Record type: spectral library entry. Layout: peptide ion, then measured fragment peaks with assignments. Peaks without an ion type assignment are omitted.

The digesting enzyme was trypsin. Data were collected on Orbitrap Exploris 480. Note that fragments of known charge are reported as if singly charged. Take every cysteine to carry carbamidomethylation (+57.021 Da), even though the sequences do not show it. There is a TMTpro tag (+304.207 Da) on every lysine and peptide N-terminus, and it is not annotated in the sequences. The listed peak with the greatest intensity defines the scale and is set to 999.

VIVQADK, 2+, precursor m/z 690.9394
305.213	564	whole tag
376.286	264	a1+
404.281	999	b1+
451.318	625	y1+
517.365	497	b2+
566.345	117	y2+
616.433	303	b3+
619.372	131	y3-H2O+
637.381	180	y3+
744.491	232	b4+
748.414	84	y4-NH3+
765.440	271	y4+
815.529	116	b5+
846.496	84	y5-H2O+
864.508	121	y5+
930.555	251	b6+
977.589	283	y6+
1380.864	833	precursor+
Assignment confidence: near certain, 99%

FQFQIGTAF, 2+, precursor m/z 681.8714
120.080	635	immonium F
141.066	71	internal-GT-H2O
145.097	66	internal-TA-CO
159.076	51	internal-GT
166.086	178	y1+
171.113	33	internal-IG
173.092	79	internal-TA
237.123	156	y2+
254.149	125	internal-IGT-H2O
272.160	35	internal-IGT
276.134	175	internal-QF
377.181	56	y4-H2O+
424.287	30	a1+
452.282	262	b1+
552.345	34	a2+
580.340	967	b2+
699.413	101	a3+
710.382	34	b3-NH3+
727.406	502	b3+
827.472	130	a4+
855.465	999	b4+
940.557	34	a5+
968.550	110	b5+
Assignment confidence: near certain, 99%

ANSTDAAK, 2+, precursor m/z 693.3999
305.214	147	whole tag
348.256	82	a1+
376.251	238	b1+
451.319	223	y1+
490.293	115	b2+
522.356	131	y2+
549.331	29	a3+
577.325	77	b3+
593.393	300	y3+
678.372	61	b4+
708.420	90	y4+
793.399	386	b5+
809.467	68	y5+
864.435	190	b6+
896.498	68	y6+
935.473	194	b7+
1010.542	97	y7+
1385.783	999	precursor+
Assignment confidence: near certain, 99%

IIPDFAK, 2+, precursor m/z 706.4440
305.214	384	whole tag
390.303	265	a1+
418.298	999	b1+
431.193	75	internal-PDFA
451.320	91	y1+
522.355	187	y2+
531.382	410	b2+
669.425	234	y3+
743.458	73	b4+
881.504	928	y5+
994.586	137	y6+
1411.872	382	precursor+
Assignment confidence: very likely, 95%